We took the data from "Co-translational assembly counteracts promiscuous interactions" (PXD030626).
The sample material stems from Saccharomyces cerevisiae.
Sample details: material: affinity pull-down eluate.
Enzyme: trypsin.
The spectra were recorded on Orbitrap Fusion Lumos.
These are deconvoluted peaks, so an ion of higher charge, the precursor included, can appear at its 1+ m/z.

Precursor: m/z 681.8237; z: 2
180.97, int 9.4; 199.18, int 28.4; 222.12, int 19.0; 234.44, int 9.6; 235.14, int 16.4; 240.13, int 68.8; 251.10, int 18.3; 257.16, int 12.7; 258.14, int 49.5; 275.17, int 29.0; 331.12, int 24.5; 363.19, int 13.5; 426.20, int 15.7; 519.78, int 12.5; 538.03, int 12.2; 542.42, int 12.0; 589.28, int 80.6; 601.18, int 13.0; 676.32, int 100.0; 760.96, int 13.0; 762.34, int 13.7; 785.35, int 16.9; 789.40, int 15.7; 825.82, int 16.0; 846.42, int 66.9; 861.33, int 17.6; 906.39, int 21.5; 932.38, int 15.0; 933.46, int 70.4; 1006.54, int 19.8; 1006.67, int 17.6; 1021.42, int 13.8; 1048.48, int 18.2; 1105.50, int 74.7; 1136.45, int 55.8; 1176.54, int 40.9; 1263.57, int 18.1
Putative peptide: VSAGDSGISPEESK, probability 0.99
PTMs: none | Elemental formula: C55H91N15O25 | Error: +1.3 ppm | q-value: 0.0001 | Species: Saccharomyces cerevisiae | Measured neutral mass: 1361.633 Da
Ion assignments:
b3-H2O 240.13
b3 258.14
internal SAGD 331.12
y3 363.19
y5 589.28
y6 676.32
y7 789.40
y8 846.42
y9 933.46
y10 1048.48
y11 1105.50
y12 1176.54
y13 1263.57